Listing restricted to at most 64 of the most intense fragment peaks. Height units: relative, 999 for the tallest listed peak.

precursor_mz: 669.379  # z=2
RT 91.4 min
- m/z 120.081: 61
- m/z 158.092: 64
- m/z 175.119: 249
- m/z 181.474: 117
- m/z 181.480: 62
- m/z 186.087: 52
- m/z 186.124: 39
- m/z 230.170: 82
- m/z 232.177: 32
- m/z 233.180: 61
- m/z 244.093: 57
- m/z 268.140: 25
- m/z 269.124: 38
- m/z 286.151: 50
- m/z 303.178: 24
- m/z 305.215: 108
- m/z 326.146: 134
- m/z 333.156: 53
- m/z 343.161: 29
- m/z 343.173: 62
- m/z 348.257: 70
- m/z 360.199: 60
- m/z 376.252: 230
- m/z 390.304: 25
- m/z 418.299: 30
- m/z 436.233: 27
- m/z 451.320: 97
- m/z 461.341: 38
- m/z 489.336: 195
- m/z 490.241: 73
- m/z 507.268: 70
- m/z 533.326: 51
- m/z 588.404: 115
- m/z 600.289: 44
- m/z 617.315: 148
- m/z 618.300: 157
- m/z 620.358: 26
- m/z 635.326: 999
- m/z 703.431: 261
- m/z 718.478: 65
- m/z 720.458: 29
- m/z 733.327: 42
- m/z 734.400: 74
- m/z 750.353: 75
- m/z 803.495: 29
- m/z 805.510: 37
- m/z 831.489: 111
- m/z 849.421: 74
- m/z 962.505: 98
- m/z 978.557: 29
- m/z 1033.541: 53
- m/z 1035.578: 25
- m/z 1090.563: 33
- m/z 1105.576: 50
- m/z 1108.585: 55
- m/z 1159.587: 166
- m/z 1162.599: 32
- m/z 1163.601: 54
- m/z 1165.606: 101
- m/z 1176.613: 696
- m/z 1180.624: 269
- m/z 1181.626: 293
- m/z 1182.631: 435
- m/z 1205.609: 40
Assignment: [TMTpro]-AIVDQFGQR
Match probability: 0.99
Competing matches: nothing close
Mods: a TMTpro tag on the N-terminus | Monoisotopic mass: 1336.7424 Da | Explained intensity: 50% | Backbone bonds with an ion: 8 of 8 | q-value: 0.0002 | Protein match: Rab proteins geranylgeranyltransferase component A 1 (Chm, Q9QXG2) | Protein positions: 430-438 | Organism: Mus musculus | Order not shown by the fragments: none
Peak annotations: {"imm F": 120.081, "y1-NH3": 158.092, "y1": 175.119, "internal GQ": 186.087, "internal DQ": 244.093, "y2-NH3": 286.151, "y2": 303.178, "whole tag": 305.215, "internal QFG": 333.156, "internal VDQ": 343.161, "y3-NH3": 343.173, "a1": 348.257, "y3": 360.199, "b1": 376.252, "a2": 461.341, "b2": 489.336, "y4-NH3": 490.241, "y4": 507.268, "b3": 588.404, "y5-NH3": 618.300, "y5": 635.326, "b4": 703.431, "y6-NH3": 733.327, "y6": 750.353, "a5": 803.495, "b5": 831.489, "y7": 849.421, "y8": 962.505, "b6": 978.557, "b7": 1035.578}

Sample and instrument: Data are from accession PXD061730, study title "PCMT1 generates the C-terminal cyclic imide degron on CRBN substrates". Species in the dataset: Homo sapiens and Mus musculus. Sample conditions: run type: fraction series; material: hippocampus; tmt channels: wild type and Crbn knockout mice (4 each); fraction: 10. The digest was prepared with trypsin. Measured on Orbitrap Eclipse (HCD).